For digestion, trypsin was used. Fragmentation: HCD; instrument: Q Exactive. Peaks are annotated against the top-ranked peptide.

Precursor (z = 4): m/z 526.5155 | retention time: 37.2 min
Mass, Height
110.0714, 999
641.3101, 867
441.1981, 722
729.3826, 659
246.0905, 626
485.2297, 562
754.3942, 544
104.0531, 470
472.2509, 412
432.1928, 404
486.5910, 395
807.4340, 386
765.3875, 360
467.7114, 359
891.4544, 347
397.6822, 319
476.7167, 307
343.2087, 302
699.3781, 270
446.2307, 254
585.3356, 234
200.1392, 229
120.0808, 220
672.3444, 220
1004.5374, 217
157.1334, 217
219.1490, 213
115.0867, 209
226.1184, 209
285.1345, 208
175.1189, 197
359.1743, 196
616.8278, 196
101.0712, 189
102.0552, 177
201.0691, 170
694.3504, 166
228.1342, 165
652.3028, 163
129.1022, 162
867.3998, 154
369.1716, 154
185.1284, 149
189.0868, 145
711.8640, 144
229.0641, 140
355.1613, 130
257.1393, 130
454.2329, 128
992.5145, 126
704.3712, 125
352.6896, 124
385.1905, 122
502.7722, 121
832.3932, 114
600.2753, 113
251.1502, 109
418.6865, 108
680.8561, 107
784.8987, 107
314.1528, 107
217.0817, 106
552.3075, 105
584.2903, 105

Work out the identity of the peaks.
* 110.0714 = imm. H
* 641.3101 = y6
* 729.3826 = y13 2+
* 246.0905 = b2
* 754.3942 = y7
* 104.0531 = imm. M
* 486.5910 = y13 3+
* 891.4544 = y8
* 446.2307 = y8 2+
* 200.1392 = NL-CO internal
* 672.3444 = y12-NH3 2+
* 1004.5374 = y9
* 157.1334 = LA-CO internal
* 226.1184 = PQ internal
* 175.1189 = y1
* 359.1743 = b3
* 616.8278 = y11 2+
* 101.0712 = imm. Q
* 102.0552 = imm. E
* 228.1342 = NL internal
* 185.1284 = LA internal
* 189.0868 = SE-CO internal
* 229.0641 = b2-NH3
* 355.1613 = EPQ internal
* 704.3712 = PQEVLH internal
* 502.7722 = y9 2+
* 251.1502 = LH internal
* 680.8561 = y12 2+
* 784.8987 = y14-H2O 2+
* 217.0817 = SE internal
* 552.3075 = y10 2+
* 584.2903 = y5

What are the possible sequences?
MNLASEPQEVLHIGSAHNR
Estimated confidence: 0.99

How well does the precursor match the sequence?
Error in ppm: +0.1 (calculated m/z 526.5155).

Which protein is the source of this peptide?
PDZ and LIM domain protein 1 (PDLIM1, O00151), residues 104 to 122.

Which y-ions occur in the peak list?
y1, y5, y6, y7, y8, y9, y10, y11, y12 and y13.